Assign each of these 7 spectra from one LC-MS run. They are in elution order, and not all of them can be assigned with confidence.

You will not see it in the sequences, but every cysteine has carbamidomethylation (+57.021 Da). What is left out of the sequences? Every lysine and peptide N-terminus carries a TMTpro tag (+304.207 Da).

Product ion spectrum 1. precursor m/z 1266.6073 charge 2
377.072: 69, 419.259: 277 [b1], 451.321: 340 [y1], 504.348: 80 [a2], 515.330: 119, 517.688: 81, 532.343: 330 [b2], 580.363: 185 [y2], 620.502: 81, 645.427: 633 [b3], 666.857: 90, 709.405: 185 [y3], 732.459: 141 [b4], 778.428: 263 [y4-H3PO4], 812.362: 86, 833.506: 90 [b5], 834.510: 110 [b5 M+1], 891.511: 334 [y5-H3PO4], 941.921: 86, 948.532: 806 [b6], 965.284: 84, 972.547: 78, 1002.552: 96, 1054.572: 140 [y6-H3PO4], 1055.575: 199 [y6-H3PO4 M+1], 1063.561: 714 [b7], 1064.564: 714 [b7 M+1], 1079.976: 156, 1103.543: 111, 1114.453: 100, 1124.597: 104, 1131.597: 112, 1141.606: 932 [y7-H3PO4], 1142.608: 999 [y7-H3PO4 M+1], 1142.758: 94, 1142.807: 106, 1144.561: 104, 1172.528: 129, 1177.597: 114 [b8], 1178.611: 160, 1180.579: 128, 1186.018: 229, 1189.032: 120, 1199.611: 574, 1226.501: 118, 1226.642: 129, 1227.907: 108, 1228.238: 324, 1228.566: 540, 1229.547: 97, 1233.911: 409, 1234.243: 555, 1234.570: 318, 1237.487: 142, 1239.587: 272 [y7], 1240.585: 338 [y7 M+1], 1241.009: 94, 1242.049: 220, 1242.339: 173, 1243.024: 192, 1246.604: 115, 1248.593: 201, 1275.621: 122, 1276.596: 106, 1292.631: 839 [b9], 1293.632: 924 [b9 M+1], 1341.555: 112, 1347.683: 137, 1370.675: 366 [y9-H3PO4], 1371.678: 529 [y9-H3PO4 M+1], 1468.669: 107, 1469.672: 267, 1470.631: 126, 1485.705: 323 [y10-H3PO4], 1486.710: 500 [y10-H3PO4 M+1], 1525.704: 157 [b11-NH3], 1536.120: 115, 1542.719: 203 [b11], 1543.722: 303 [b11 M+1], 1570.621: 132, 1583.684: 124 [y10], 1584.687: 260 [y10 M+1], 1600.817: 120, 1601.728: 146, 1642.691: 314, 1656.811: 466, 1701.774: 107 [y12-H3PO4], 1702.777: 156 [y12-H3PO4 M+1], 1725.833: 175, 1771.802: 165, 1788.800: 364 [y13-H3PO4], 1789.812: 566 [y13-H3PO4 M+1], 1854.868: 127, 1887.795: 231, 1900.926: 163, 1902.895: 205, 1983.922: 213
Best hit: NIISTDDNDSYLS[Phospho]EEK via the M+1 peak
Estimated confidence: 99%

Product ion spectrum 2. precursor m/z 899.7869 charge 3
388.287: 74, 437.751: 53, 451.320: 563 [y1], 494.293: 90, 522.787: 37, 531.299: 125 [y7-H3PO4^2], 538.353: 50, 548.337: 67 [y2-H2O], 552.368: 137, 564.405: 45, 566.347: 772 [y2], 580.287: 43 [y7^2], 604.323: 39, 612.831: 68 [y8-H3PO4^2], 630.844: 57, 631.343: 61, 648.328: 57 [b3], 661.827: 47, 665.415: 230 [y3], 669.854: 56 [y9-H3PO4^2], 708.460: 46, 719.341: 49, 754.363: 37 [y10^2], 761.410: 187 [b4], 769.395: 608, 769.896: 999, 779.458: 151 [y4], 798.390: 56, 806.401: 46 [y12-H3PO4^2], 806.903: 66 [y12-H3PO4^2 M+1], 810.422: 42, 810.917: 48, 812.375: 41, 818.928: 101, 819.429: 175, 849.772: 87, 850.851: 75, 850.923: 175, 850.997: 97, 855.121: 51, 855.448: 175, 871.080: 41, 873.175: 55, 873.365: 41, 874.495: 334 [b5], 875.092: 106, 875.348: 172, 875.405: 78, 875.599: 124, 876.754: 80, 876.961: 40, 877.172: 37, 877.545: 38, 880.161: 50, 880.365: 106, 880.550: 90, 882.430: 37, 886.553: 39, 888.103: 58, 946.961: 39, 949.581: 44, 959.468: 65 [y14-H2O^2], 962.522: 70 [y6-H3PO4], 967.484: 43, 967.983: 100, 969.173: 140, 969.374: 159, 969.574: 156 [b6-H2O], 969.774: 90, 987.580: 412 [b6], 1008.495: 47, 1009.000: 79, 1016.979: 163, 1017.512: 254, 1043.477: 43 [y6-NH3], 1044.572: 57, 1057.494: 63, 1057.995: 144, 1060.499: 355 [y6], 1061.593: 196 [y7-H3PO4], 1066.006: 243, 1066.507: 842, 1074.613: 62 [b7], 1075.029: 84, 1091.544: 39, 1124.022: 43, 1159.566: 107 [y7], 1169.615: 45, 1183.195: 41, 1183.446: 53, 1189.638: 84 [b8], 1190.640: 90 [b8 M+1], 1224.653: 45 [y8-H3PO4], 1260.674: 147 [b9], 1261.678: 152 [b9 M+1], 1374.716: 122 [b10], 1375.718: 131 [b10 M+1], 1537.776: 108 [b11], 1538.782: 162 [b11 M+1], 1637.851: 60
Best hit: NDNLIISDANYVS[Phospho]NNVDK via the M+1 peak
Estimated confidence: 99%

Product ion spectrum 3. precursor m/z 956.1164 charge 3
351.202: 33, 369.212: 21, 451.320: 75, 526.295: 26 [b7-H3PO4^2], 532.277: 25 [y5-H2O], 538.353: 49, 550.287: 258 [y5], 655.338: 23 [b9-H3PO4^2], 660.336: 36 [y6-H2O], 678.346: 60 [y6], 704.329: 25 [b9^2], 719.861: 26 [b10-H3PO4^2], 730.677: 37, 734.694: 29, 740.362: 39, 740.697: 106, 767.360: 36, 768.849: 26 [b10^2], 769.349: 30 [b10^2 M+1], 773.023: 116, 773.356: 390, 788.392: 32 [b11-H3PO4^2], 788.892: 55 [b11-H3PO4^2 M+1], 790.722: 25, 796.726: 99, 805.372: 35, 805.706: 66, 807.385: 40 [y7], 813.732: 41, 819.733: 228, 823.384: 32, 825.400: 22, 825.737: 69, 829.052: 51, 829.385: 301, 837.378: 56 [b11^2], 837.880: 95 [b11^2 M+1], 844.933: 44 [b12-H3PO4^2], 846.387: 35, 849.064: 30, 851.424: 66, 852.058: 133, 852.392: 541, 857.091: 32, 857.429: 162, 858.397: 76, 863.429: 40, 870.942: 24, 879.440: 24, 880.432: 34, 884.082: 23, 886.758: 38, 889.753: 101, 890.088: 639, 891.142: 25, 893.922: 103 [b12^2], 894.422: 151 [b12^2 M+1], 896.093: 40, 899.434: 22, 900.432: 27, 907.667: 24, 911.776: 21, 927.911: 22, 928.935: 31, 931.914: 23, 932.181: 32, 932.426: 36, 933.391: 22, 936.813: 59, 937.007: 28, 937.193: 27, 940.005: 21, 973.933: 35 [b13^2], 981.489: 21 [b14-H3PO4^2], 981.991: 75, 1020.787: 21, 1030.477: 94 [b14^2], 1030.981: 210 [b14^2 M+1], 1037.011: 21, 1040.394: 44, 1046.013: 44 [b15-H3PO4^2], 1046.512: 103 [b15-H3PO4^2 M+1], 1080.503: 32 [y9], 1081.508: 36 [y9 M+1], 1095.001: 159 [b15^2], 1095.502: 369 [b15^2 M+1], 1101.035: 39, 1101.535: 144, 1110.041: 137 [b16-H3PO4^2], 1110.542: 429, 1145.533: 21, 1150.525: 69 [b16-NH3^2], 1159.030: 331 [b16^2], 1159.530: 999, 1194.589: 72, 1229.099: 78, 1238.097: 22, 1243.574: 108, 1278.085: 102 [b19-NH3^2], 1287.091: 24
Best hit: RTVSFSS[Phospho]EEEHICIEQPASLY
Estimated confidence: 50%
Other possibilities: RTVSFS[Phospho]SEEEHICIEQPASLY - 30%; RTVS[Phospho]FSSEEEHICIEQPASLY - 10%
These differ only in where the modification sits.

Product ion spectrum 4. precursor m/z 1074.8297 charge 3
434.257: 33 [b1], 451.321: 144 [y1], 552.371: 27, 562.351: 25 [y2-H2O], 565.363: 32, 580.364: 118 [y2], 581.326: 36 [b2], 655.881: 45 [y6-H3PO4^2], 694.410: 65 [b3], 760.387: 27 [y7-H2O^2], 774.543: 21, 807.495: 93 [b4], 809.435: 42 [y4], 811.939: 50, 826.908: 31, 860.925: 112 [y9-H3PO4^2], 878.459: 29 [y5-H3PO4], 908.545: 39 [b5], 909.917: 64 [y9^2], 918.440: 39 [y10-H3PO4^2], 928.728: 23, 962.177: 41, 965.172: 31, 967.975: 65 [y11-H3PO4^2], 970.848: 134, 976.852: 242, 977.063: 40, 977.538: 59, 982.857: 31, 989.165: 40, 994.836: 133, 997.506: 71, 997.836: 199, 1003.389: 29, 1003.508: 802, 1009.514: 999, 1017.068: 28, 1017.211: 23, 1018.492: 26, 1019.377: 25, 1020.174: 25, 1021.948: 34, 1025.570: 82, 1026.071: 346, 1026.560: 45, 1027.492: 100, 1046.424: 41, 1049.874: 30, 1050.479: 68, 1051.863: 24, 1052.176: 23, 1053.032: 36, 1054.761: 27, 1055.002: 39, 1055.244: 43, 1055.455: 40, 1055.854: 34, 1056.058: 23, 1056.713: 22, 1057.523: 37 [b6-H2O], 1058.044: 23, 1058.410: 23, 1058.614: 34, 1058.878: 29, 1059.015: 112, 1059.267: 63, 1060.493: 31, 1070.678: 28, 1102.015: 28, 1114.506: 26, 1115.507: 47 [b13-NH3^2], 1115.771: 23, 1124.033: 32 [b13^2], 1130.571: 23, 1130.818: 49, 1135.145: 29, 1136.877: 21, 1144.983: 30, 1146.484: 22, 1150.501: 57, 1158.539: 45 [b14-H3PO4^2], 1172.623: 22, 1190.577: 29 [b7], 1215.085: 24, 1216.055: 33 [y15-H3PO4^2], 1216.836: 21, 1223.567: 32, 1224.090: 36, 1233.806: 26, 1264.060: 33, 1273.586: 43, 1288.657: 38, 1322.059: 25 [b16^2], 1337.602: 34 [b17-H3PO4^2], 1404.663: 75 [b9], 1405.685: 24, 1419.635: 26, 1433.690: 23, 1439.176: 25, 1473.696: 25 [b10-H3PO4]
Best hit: EFIITS[Phospho]DVDS[Phospho]NEKS[Phospho]NDEK
Estimated confidence: 90%
Other possibilities: EFIIT[Phospho]SDVDS[Phospho]NEKS[Phospho]NDEK - 5%
These differ only in where the modification sits.

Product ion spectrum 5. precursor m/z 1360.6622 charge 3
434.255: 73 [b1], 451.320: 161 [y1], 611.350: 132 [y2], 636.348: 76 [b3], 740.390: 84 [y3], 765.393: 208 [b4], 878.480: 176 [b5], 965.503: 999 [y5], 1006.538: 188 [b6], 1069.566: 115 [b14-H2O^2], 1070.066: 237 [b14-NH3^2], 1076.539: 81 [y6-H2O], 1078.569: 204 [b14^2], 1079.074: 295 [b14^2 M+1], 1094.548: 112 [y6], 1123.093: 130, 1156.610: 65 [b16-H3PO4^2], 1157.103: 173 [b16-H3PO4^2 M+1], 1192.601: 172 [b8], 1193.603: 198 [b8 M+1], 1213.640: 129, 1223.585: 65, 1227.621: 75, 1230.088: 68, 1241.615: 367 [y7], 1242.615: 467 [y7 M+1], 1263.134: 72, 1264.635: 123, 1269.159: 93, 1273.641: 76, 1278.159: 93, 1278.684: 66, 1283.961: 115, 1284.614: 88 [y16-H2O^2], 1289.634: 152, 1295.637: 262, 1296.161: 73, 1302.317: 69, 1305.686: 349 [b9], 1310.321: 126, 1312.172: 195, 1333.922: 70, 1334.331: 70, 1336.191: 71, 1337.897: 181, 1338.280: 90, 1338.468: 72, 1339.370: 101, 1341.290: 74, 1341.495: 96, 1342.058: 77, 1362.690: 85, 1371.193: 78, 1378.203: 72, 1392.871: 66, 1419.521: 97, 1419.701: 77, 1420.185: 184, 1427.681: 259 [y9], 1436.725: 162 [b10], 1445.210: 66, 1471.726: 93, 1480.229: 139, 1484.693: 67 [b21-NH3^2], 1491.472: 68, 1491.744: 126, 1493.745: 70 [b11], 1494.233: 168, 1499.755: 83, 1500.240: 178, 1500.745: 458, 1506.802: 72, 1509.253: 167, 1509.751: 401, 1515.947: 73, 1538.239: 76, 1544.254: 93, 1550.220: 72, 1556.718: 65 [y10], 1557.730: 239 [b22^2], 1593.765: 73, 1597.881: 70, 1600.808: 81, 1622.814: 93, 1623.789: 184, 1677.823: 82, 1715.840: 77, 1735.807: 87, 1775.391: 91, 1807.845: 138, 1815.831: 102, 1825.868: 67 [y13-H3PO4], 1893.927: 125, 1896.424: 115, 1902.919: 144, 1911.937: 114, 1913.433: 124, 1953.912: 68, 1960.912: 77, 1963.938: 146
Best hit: ETTEIQGEIMGETKSS[Phospho]IEADFEPQECK via the M+1 peak
Estimated confidence: 45%
Other possibilities: ETTEIQGEIMGETKS[Phospho]SIEADFEPQECK via the M+1 peak - 35%; ETTEIQGEIMGET[Phospho]KSSIEADFEPQECK via the M+1 peak - 15%
These differ only in where the modification sits.

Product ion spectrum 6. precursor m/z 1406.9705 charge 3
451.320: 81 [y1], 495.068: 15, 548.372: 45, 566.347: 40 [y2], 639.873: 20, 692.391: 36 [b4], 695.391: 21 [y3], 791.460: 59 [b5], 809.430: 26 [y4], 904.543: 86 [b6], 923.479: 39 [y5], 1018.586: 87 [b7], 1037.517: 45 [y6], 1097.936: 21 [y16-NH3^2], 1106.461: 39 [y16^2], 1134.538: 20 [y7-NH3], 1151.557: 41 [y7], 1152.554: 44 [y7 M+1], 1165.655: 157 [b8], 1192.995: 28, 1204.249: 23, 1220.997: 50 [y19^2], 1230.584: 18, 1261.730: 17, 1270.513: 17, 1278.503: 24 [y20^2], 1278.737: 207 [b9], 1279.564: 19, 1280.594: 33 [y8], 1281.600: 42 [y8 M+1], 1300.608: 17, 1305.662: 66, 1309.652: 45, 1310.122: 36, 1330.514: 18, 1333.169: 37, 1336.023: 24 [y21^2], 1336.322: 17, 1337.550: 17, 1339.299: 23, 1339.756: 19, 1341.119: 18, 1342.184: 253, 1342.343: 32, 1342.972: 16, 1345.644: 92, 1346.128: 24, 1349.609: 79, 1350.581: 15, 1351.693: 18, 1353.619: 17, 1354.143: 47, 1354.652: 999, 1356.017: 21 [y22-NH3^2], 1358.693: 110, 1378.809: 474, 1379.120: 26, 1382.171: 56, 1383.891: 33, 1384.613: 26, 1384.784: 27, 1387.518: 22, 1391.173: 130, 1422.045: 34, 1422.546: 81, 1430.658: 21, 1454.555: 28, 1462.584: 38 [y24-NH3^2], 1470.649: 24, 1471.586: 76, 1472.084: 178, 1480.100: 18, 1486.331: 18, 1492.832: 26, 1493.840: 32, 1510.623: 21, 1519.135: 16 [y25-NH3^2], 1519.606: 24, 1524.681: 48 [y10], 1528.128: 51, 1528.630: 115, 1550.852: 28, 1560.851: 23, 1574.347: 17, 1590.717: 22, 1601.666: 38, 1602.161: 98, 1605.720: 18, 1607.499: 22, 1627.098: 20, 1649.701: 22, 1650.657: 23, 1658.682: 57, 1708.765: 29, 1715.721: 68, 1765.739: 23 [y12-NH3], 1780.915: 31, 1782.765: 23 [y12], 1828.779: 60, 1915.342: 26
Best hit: SATQVLNFLVNGDDGGDGNEEEEN[Deamidated]EENNNNEDK
Estimated confidence: 55%
Other possibilities: SATQVLNFLVNGDDGGDGNEEEENEEN[Deamidated]NNNEDK - 35%
These differ only in where the modification sits.

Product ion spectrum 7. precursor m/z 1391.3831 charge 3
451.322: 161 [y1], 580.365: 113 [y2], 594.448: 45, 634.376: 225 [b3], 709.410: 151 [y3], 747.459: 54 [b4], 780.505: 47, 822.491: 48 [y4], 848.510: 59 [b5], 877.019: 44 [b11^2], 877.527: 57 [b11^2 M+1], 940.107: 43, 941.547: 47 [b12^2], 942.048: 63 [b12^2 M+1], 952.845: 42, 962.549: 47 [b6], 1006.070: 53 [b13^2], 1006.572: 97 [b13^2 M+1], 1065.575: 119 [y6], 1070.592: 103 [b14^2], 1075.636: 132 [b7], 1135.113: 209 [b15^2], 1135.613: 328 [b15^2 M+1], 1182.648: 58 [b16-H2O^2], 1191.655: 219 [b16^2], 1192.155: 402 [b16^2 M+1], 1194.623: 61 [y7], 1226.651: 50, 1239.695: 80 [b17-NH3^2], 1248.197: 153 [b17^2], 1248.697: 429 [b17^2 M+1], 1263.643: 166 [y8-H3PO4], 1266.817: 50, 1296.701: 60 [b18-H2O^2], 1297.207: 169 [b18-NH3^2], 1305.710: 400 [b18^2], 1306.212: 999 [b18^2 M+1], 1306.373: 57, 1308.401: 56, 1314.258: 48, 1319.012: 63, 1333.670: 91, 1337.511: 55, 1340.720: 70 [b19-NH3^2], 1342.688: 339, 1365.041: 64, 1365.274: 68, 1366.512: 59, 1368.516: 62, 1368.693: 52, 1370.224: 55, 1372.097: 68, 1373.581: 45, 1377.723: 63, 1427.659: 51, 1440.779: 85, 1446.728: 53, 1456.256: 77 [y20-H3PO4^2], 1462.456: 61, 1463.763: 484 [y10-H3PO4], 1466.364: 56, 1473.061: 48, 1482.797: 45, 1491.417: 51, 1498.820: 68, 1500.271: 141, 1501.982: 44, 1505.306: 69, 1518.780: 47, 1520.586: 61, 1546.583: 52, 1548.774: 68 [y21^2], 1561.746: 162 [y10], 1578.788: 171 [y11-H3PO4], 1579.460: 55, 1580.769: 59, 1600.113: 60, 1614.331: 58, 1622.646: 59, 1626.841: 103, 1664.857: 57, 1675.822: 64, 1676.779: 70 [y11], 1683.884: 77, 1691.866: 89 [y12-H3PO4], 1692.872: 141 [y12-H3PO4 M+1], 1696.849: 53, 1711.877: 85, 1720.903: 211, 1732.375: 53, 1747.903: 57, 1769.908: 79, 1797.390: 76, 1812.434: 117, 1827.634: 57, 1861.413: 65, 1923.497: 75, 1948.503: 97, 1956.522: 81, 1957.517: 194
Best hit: TIDITNLSGTKEEEEIIDSLS[Phospho]ENEIEEK via the M+1 peak
Estimated confidence: 98%

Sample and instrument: Species of origin: Plasmodium falciparum 3D7. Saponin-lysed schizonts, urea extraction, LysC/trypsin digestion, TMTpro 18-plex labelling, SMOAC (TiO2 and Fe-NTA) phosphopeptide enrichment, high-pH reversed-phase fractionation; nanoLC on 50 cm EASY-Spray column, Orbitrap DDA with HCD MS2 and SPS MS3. Experimental condition: strain: 3D7; material: schizonts; treatment: compound 2 for 2 h then washout for 15 min; extract: phosphopeptides (SMOAC TiO2 and Fe-NTA), high pH reversed-phase fraction; tmt mix: PKG-GFP control, pkg T695A and pkg T695E lines (rapamycin treated), 3 biological x 2 technical replicates; fraction: 4. The protease used was trypsin. These are CID spectra acquired on Orbitrap Eclipse.